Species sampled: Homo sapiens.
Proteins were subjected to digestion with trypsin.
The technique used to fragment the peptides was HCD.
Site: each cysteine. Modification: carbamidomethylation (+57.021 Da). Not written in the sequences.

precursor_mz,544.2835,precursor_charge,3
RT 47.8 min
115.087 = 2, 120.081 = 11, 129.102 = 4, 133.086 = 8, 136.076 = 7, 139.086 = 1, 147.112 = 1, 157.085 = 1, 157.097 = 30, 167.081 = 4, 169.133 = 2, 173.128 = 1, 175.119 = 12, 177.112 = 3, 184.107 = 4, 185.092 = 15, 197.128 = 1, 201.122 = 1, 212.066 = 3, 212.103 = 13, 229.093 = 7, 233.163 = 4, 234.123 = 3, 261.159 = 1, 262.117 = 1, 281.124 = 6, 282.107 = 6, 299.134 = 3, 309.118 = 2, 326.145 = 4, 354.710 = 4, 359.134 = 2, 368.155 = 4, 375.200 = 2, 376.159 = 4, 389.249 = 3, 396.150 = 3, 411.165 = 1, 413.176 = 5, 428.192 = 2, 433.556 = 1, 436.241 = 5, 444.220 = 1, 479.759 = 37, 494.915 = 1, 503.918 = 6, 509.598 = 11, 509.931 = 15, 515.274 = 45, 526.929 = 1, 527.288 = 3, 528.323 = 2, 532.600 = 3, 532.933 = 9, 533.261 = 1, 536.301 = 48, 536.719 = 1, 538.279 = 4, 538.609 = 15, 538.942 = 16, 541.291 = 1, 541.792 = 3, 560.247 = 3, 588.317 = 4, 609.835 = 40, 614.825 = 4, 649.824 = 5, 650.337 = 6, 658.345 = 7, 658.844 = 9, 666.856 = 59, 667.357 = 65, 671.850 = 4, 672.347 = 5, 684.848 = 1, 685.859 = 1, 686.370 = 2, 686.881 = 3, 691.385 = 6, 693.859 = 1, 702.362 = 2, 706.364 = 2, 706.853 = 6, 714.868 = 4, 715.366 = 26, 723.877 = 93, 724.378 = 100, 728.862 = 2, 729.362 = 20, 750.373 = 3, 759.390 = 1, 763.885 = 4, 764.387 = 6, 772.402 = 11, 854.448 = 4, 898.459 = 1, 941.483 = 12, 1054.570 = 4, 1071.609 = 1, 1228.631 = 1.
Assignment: SPNNFLSYYRLTR - 0.99
PTMs: none; Formula: C74H111N21O21; Mass error: +1.4 ppm; Backbone bonds with an ion: 10 of 12; Source protein: G1/S-specific cyclin-D1 (CCND1, P24385); Residues: 219-231
Peak assignments:
120.08	Imm-F
136.08	Imm-Y
157.10	a2
167.08	b2-H2O
173.13	internal LS-CO
175.12	y1
184.11	internal PN-CO
185.09	b2
201.12	internal LS
212.10	internal PN
229.09	internal NN
233.16	internal FL-CO
234.12	internal NF-CO
261.16	internal FL
262.12	internal NF
281.12	b3-H2O
282.11	b3-NH3
299.13	b3
326.15	internal PNN
354.71	y5++
375.20	internal NFL
376.16	internal NNF
389.25	y3
396.15	b4-NH3
413.18	b4
436.24	y6++
479.76	y7++
515.27	y12+++
527.29	y8-H2O++
528.32	y4-NH3
536.30	y8++
538.28	parent-H2O+++
538.61	parent-NH3+++
538.94	parent-NH3+++ 13C
560.25	b5
609.84	y9++
658.35	y10-NH3++
658.84	y10-NH3++ 13C
666.86	y10++
667.36	y10++ 13C
691.39	y5-NH3
714.87	y11-H2O++
715.37	y11-NH3++
723.88	y11++
724.38	y11++ 13C
728.86	b12++
763.89	y12-NH3++
764.39	y12-NH3++ 13C
772.40	y12++
854.45	y6-NH3
941.48	y7-NH3
1054.57	y8-NH3